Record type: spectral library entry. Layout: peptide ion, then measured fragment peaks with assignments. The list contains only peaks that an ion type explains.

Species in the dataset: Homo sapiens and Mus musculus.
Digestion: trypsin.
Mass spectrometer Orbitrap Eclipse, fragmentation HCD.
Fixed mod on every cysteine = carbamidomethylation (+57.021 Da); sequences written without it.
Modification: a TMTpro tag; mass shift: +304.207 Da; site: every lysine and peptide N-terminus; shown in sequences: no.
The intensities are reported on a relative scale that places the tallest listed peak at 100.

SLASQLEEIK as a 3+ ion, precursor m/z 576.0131
<peaks>
198.087 / 4% [internal-SQ-18]
215.139 / 9% [internal-LE-28]
216.098 / 10% [internal-SQ]
225.124 / 3% [internal-LE-18]
231.098 / 3% [internal-EE-28]
241.082 / 7% [internal-EE-18]
243.134 / 9% [internal-LE]
259.093 / 8% [internal-EE]
305.215 / 12% [intact tag]
364.252 / 2% [a_1]
372.177 / 3% [internal-LEE]
392.247 / 27% [b_1]
451.321 / 100% [y_1]
477.336 / 8% [a_2]
487.321 / 6% [b_2-18]
505.331 / 67% [b_2]
548.374 / 6% [a_3]
564.405 / 37% [y_2]
635.405 / 4% [a_4]
645.390 / 26% [b_4-18]
663.401 / 25% [b_4]
675.437 / 6% [y_3-18]
693.447 / 20% [y_3]
763.464 / 12% [a_5]
773.448 / 17% [b_5-18]
791.459 / 58% [b_5]
804.479 / 5% [y_4-18]
822.490 / 12% [y_4]
904.543 / 7% [b_6]
935.574 / 3% [y_5]
1033.586 / 4% [b_7]
1162.628 / 2% [b_8]
</peaks>
Reliability: 0.99